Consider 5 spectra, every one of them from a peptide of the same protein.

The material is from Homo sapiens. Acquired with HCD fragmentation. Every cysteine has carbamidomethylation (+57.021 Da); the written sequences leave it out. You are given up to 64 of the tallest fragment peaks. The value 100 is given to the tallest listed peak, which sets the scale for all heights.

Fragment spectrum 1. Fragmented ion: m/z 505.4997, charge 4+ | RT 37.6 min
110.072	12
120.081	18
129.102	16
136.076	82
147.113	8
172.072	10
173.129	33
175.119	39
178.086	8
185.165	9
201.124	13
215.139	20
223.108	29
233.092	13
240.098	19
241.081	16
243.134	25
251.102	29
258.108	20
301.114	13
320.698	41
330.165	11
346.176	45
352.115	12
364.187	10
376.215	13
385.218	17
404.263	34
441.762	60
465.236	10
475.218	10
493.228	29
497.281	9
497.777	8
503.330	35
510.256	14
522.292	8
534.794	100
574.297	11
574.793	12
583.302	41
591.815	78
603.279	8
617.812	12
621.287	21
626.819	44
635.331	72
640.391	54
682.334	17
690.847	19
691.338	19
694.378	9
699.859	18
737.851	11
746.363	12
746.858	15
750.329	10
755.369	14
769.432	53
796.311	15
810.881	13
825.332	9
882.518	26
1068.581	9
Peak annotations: 110.072 H immonium | 136.076 Y immonium | 172.072 NG internal | 173.129 SL-CO internal | 175.119 y_1 | 201.124 SL internal | 215.139 LE-CO internal | 223.108 a_2 | 233.092 b_2-H2O | 240.098 EQ-H2O internal | 243.134 LE internal | 251.102 b_2 | 258.108 EQ internal | 301.114 NGE internal | 320.698 y_5^2 | 330.165 SLE internal | 346.176 b_3-H2O | 364.187 b_3 | 376.215 y_6-H2O^2 | 385.218 y_6^2 | 404.263 y_3 | 441.762 y_7^2 | 465.236 a_4 | 475.218 b_4-H2O | 493.228 b_4 | 497.281 y_8-H2O^2 | 503.330 y_4 | 534.794 y_9^2 | 583.302 y_10-NH3^2 | 591.815 y_10^2 | 603.279 b_5-H2O | 621.287 b_5 | 626.819 y_11-NH3^2 | 635.331 y_11^2 | 640.391 y_5 | 690.847 y_12-H2O^2 | 691.338 y_12-NH3^2 | 699.859 y_12^2 | 750.329 b_6 | 755.369 y_13-NH3^2 | 769.432 y_6 | 882.518 y_7 | 1068.581 y_9
Interpretation: YSLEQESNGEIEHVTKR
Posterior probability: 99%

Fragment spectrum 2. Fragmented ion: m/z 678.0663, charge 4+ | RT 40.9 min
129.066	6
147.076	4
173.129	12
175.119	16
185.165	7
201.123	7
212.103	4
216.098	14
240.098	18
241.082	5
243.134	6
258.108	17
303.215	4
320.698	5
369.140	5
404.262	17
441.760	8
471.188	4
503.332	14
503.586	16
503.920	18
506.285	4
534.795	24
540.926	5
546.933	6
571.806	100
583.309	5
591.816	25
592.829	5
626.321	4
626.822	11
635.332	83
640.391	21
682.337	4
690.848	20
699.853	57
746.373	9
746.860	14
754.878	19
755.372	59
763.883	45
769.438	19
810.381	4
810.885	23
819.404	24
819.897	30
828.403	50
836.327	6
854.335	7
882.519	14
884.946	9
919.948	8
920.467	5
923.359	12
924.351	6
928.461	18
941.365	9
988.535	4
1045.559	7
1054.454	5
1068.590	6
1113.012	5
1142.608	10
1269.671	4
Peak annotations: 173.129 SL-CO internal | 175.119 y_1 | 201.123 SL internal | 216.098 SQ internal | 240.098 EQ-H2O internal | 243.134 LE internal | 258.108 EQ internal | 303.215 y_2 | 320.698 y_5^2 | 404.262 y_3 | 441.760 y_7^2 | 503.332 y_4 | 506.285 y_8^2 | 534.795 y_9^2 | 591.816 y_10^2 | 626.321 y_11-H2O^2 | 626.822 y_11-NH3^2 | 635.332 y_11^2 | 640.391 y_5 | 690.848 y_12-H2O^2 | 699.853 y_12^2 | 754.878 y_13-H2O^2 | 755.372 y_13-NH3^2 | 763.883 y_13^2 | 769.438 y_6 | 819.404 y_14-H2O^2 | 819.897 y_14-NH3^2 | 828.403 y_14^2 | 836.327 b_7-H2O | 854.335 b_7 | 882.519 y_7 | 884.946 y_15^2 | 919.948 y_16-NH3^2 | 923.359 b_8-H2O | 924.351 b_8-NH3 | 928.461 y_16^2 | 941.365 b_8 | 1054.454 b_9 | 1068.590 y_9
Interpretation: [Acetyl]-CSQVSSYSLEQESNGEIEHVTKR
Posterior probability: 99%

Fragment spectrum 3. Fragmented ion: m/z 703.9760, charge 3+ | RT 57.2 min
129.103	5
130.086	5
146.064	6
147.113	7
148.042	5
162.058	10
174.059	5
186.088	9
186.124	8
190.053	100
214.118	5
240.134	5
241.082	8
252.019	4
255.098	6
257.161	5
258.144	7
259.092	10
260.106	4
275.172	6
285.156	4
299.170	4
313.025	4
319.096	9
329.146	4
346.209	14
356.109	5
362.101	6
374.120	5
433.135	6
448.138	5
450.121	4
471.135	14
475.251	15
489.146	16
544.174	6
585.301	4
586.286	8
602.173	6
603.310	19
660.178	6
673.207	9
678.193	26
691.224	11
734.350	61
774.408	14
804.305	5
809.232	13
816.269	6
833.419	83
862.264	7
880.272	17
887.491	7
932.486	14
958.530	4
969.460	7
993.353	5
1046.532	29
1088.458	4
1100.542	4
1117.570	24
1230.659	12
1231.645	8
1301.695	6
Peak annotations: 129.103 y_1-H2O | 130.086 y_1-NH3 | 147.113 y_1 | 162.058 a_1 | 186.088 AN internal | 186.124 NV-CO internal | 190.053 b_1 | 214.118 NV internal | 241.082 EE-H2O internal | 255.098 b_2-CH4SO | 257.161 y_2-H2O | 258.144 y_2-NH3 | 259.092 EE internal | 260.106 MQ internal | 275.172 y_2 | 285.156 ANV internal | 299.170 LAN internal | 319.096 b_2 | 329.146 QEA internal | 346.209 y_3 | 356.109 EED-H2O internal | 362.101 DDM internal | 374.120 EED internal | 433.135 DDMA internal | 448.138 b_3 | 475.251 y_4 | 489.146 EEDD internal | 585.301 y_5-H2O | 586.286 y_5-NH3 | 603.310 y_5 | 660.178 b_5-H2O | 678.193 b_5 | 734.350 y_6 | 809.232 b_6 | 816.269 b_7-CH4SO | 833.419 y_7 | 862.264 b_7-H2O | 880.272 b_7 | 932.486 y_8 | 993.353 b_8 | 1046.532 y_9 | 1100.542 y_10-NH3 | 1117.570 y_10 | 1230.659 y_11 | 1301.695 y_12
Interpretation: [Acetyl]-M[Oxidation]EEDDMALANVVMQEAQK
Posterior probability: 99%

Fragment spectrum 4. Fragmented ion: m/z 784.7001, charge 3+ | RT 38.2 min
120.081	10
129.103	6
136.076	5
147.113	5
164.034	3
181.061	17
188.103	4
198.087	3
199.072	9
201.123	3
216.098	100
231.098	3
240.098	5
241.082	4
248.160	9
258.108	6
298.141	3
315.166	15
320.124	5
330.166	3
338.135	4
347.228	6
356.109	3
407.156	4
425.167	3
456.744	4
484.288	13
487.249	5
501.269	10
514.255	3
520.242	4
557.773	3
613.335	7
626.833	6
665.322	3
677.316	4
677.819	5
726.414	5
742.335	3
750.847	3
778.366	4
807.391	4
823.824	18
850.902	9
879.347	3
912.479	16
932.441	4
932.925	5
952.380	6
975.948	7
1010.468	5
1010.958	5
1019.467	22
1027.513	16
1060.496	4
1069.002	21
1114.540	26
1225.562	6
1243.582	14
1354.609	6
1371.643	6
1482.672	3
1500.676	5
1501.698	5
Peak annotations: 129.103 y_1-H2O | 136.076 Y immonium | 147.113 y_1 | 188.103 a_2 | 198.087 b_2-H2O | 199.072 b_2-NH3 | 201.123 SL internal | 216.098 b_2 | 240.098 EQ-H2O internal | 248.160 y_2 | 258.108 EQ internal | 298.141 b_3-NH3 | 315.166 b_3 | 320.124 SSY-H2O internal | 330.166 SLE internal | 338.135 SSY internal | 347.228 y_3 | 425.167 SSYS internal | 456.744 y_8^2 | 484.288 y_4 | 514.255 y_9^2 | 557.773 y_10^2 | 613.335 y_5 | 677.316 y_12-H2O^2 | 677.819 y_12-H2O^2 iso1 | 726.414 y_6 | 742.335 y_13-NH3^2 | 750.847 y_13^2 | 807.391 y_14^2 | 850.902 y_15^2 | 912.479 y_8 | 932.441 y_16^2 | 975.948 y_17^2 | 1010.958 y_18-NH3^2 | 1019.467 y_18^2 | 1027.513 y_9 | 1060.496 y_19-NH3^2 | 1069.002 y_19^2 | 1114.540 y_10 | 1225.562 y_11-H2O | 1243.582 y_11 | 1354.609 y_12-NH3 | 1371.643 y_12 | 1482.672 y_13-H2O | 1500.676 y_13
Interpretation: SQVSSYSLEQESN[Deamidated]GEIEHVTK
Posterior probability: 99%

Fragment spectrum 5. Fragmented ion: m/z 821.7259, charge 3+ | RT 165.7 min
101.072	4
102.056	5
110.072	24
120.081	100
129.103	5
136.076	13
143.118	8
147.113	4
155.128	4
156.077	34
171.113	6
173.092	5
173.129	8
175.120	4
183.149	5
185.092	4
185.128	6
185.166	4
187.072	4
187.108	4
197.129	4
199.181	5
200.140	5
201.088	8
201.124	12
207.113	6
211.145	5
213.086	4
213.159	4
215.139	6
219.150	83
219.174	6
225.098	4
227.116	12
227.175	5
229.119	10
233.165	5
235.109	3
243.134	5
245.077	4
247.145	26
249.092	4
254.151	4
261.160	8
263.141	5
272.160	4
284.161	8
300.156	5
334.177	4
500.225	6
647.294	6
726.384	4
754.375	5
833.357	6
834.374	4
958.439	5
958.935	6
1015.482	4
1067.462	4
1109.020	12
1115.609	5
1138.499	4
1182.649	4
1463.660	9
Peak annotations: 102.056 E immonium | 110.072 H immonium | 120.081 F immonium | 156.077 y_1 | 185.092 PD-CO internal | 185.128 IA internal | 187.072 GE internal | 187.108 VS internal | 197.129 TL-H2O internal | 199.181 LI-CO internal | 201.124 ID-CO internal | 207.113 SF-CO internal | 213.086 PD internal | 215.139 TL internal | 219.150 a_2 | 225.098 SH internal | 227.116 y_2 | 227.175 LI internal | 229.119 ID internal | 235.109 SF internal | 247.145 b_2 | 254.151 IAS-H2O internal | 272.160 IAS internal | 300.156 DIA internal | 334.177 b_3 | 500.225 y_4 | 647.294 y_5 | 833.357 y_7 | 958.439 y_17^2 | 958.935 y_17^2 iso1 | 1067.462 y_9 | 1109.020 y_20^2 | 1138.499 y_10 | 1463.660 y_13
Interpretation: FVSTLIDSHPDIASFGEFCLAH
Posterior probability: 99%

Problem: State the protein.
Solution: Condensin-2 complex subunit D3 (NCAPD3, P42695).

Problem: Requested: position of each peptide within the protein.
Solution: FVSTLIDSHPDIASFGEFCLAH (1021-1042), MEEDDMALANVVMQEAQK (1169-1186), CSQVSSYSLEQESNGEIEHVTKR (1389-1411), SQVSSYSLEQESNGEIEHVTK (1390-1410), YSLEQESNGEIEHVTKR (1395-1411).

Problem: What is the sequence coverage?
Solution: Coverage = 63/1498 residues = 4%.